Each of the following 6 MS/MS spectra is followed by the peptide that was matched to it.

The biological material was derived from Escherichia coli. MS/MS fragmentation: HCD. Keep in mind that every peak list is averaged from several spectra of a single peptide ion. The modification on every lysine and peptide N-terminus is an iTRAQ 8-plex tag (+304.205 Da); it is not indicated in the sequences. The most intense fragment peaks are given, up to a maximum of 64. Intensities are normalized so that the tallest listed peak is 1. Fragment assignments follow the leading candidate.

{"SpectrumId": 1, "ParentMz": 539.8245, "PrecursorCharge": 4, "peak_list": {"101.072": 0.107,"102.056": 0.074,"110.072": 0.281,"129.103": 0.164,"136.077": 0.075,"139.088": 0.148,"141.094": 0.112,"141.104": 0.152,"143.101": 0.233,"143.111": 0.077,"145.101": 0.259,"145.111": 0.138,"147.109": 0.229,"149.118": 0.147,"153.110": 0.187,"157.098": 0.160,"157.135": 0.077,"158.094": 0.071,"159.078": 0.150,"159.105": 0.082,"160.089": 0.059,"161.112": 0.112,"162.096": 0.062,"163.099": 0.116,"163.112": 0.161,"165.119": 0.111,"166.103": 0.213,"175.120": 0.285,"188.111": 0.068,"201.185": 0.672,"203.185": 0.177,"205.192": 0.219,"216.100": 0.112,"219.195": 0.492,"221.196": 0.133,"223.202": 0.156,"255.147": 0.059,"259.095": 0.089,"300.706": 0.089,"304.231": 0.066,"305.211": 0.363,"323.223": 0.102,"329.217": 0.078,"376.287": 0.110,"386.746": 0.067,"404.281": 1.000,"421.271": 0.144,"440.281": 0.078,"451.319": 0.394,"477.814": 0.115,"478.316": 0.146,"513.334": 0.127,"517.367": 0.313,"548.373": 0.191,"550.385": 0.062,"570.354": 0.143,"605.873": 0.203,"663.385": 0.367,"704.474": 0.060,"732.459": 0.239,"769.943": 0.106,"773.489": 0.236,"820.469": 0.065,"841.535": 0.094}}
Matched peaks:
404.28 → b1
451.32 → y1
663.39 → y9^2
305.21 → cleaved tag
517.37 → b2
110.07 → Imm-H
732.46 → b5
605.87 → y8^2
548.37 → y2
421.27 → y4^2
570.35 → y7^2
513.33 → y6^2
477.81 → y5^2
216.10 → int. TGG
376.29 → a1
769.94 → y12^2
841.54 → y4
820.47 → y13^2
704.47 → y3
Best candidate: VLTGGVDANALHRPK - 0.99
Order not shown by the fragments: none

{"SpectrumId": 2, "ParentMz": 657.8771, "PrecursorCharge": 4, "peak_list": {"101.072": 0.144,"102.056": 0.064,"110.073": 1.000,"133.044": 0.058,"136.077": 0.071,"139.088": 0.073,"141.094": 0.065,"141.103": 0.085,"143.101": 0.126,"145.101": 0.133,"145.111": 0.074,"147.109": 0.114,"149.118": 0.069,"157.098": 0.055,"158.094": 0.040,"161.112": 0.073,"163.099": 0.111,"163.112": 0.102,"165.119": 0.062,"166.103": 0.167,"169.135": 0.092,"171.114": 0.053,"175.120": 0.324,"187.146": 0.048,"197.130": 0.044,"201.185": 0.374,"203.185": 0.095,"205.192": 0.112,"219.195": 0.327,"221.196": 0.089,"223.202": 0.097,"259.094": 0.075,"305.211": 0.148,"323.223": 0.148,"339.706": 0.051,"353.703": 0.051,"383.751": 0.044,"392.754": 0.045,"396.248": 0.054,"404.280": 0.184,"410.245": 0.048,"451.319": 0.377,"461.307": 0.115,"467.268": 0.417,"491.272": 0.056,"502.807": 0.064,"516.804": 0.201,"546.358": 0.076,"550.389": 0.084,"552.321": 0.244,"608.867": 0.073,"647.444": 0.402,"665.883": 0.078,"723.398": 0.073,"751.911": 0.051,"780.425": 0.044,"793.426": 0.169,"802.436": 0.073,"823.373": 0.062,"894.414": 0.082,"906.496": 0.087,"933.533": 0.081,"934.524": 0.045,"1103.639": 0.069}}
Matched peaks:
110.07 → Imm-H
467.27 → b5^2
647.44 → y3
451.32 → y1
552.32 → b7^2
516.80 → b6^2
793.43 → b12-18^2
305.21 → cleaved tag
101.07 → Imm-Q
169.14 → int. PV-28
550.39 → y2
933.53 → b5
665.88 → b9^2
608.87 → b8^2
723.40 → b10^2
802.44 → b12^2
1103.64 → b7
171.11 → int. VA
751.91 → b11^2
353.70 → b3^2
410.25 → b4^2
392.75 → y4^2
934.52 → b5 13C
197.13 → int. PV
Best candidate: RNMINVALNN(+0.98)GTLQHPVK - 0.95
Order not shown by the fragments: R1-M3, L13-Q14

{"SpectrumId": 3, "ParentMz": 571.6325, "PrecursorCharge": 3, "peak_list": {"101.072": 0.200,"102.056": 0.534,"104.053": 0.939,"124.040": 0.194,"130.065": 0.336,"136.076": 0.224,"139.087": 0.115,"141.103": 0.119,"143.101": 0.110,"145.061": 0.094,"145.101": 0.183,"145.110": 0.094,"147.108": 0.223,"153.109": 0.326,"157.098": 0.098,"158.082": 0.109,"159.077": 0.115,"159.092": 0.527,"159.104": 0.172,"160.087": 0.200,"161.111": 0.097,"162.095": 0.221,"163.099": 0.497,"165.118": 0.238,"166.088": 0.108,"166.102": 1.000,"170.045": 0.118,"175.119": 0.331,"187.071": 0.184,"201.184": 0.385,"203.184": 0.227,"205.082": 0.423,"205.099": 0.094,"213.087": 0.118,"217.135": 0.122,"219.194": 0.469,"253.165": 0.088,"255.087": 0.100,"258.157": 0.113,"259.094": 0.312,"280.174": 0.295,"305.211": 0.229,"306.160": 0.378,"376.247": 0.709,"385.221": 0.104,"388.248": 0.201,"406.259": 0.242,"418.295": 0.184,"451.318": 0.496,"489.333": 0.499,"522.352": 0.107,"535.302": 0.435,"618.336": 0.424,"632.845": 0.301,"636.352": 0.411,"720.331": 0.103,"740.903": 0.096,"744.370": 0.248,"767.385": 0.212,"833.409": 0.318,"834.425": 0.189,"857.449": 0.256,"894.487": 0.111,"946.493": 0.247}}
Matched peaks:
104.05 → Imm-M
102.06 → Imm-E
535.30 → b2
618.34 → b3-18
205.08 → y2
636.35 → b3
833.41 → y7
632.85 → b8^2
946.49 → y8
406.26 → b1
305.21 → cleaved tag
767.39 → b4
834.43 → y7 13C
187.07 → y2-18
385.22 → int. LRD
720.33 → y6
Best candidate: TETMILRDPFDA - 0.99
Order not shown by the fragments: R7-D8, P9-F10, D11-A12

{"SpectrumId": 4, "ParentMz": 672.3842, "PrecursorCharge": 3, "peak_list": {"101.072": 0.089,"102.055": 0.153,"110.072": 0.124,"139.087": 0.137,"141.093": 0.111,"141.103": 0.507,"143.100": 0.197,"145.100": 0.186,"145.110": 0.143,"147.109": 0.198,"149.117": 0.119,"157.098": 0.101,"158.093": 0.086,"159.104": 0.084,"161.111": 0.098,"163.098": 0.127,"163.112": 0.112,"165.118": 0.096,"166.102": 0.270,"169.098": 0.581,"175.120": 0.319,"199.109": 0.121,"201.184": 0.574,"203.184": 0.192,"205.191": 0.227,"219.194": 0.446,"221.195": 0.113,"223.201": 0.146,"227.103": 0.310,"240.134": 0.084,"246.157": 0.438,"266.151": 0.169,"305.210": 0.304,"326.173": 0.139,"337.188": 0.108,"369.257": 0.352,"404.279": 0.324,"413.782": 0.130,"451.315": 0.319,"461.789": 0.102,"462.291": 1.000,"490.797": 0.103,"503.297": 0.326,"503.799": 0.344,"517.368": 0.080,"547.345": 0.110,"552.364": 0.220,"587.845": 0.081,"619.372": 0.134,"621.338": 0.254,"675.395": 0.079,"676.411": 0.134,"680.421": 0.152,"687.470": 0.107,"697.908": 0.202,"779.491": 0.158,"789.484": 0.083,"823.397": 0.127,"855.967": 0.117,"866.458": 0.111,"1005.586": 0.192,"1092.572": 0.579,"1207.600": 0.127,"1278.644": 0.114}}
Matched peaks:
462.29 → b3^2
1092.57 → y10
246.16 → y2
369.26 → b1^2
175.12 → y1
305.21 → cleaved tag
621.34 → y5
697.91 → b8^2
102.06 → Imm-E
823.40 → y7
1207.60 → y11
1278.64 → y12
547.35 → b5^2
158.09 → y1-17
Best candidate: KAN(+0.98)GLVSDVFEAR - 0.99
Order not shown by the fragments: G4-L5, S7-D8, V9-E11

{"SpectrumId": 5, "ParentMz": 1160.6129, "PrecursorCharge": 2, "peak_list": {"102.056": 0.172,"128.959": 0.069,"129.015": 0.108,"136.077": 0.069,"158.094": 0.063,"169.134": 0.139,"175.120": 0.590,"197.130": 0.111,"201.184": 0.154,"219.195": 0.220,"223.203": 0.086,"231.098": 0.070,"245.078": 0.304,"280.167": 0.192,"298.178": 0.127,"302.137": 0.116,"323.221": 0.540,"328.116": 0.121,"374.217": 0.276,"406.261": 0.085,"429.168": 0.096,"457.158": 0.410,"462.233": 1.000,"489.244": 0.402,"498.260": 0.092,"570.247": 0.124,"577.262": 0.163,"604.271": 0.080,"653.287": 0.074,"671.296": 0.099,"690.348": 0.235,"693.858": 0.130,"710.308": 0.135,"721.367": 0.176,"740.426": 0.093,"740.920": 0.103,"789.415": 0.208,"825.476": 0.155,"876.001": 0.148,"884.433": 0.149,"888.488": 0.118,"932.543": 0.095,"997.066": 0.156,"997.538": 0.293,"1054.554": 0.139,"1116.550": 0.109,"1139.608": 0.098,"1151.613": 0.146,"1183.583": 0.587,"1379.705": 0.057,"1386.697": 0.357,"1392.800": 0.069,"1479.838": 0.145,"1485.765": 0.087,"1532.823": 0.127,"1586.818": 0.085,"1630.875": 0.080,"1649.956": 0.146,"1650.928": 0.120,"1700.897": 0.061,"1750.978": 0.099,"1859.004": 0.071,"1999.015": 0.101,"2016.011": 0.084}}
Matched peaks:
462.23 → y4
175.12 → y1
690.35 → y6
789.42 → y7
102.06 → Imm-E
577.26 → y5
1151.61 → precursor-18^2
888.49 → y8
1859.00 → b15
158.09 → y1-17
Best candidate: Q(-17.03)TDELTGLSSLVVLDSAER - 0.90
Order not shown by the fragments: Q1-L11, S16-E18

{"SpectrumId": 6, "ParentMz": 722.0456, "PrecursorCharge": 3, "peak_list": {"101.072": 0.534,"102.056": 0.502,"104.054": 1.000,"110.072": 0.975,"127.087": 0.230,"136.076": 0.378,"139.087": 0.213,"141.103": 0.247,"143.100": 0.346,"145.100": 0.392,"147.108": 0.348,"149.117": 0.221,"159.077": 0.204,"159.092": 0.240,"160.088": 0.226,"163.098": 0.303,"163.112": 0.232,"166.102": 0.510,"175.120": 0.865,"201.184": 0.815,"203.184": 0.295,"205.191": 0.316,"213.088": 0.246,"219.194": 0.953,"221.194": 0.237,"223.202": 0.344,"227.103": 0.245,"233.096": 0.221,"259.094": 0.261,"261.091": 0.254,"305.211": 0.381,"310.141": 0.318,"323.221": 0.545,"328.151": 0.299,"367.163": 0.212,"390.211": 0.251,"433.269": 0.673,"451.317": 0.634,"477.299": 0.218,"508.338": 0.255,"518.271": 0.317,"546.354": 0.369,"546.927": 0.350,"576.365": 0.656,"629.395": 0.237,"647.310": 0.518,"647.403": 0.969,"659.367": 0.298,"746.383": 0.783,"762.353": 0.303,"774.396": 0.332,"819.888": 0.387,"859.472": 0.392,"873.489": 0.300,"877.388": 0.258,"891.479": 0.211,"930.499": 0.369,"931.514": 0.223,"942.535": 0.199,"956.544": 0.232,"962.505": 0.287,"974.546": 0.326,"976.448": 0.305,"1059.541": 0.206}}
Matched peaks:
104.05 → Imm-M
647.40 → b3
175.12 → y1
746.38 → y6
433.27 → b1
101.07 → Imm-Q
647.31 → y5
102.06 → Imm-E
859.47 → y7
305.21 → cleaved tag
930.50 → y8
546.35 → b2
974.55 → b6
310.14 → int. TPE-18
518.27 → y4
873.49 → b5
328.15 → int. TPE
390.21 → y3
629.40 → b3-18
956.54 → b6-18
931.51 → y8 13C
1059.54 → y9
Best candidate: QLTPETMEAIVEQSQR - 0.99
Order not shown by the fragments: P4-E5, S14-Q15